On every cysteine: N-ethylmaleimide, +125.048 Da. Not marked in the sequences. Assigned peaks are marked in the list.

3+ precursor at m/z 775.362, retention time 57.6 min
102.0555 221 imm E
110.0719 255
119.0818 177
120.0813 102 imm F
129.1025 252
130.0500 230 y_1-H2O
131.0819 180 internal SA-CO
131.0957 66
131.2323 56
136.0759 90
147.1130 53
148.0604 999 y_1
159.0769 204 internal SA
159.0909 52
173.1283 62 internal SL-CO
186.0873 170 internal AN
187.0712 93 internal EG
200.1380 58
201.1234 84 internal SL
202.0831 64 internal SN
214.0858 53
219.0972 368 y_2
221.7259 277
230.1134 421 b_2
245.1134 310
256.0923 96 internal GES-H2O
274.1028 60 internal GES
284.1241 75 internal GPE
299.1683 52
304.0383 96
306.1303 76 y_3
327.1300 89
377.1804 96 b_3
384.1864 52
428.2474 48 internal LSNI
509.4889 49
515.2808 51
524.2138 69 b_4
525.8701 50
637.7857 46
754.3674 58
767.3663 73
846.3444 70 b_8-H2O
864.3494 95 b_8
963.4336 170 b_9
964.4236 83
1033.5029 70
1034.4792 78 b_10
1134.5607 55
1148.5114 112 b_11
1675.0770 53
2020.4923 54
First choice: TQFM[+15.9949]GPEGVANVSLSNIAGESAE
Posterior probability: 0.90
Mods: oxidation on M4; Chemical formula: C97H154N26O38S; Monoisotopic mass: 2323.0638 Da; Stretches of unproven order: T1-Q2, G5-G8, V12-E20

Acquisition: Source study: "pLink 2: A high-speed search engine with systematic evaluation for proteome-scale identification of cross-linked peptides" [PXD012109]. This sample is of Escherichia coli origin. Recorded for this sample: material: periplasmic proteins; medium: M9 medium; mixed: unlabeled and 15N-labeled cells; fraction: 7. Digestion of the proteins employed trypsin. Acquisition details: instrument Q Exactive, fragmentation HCD.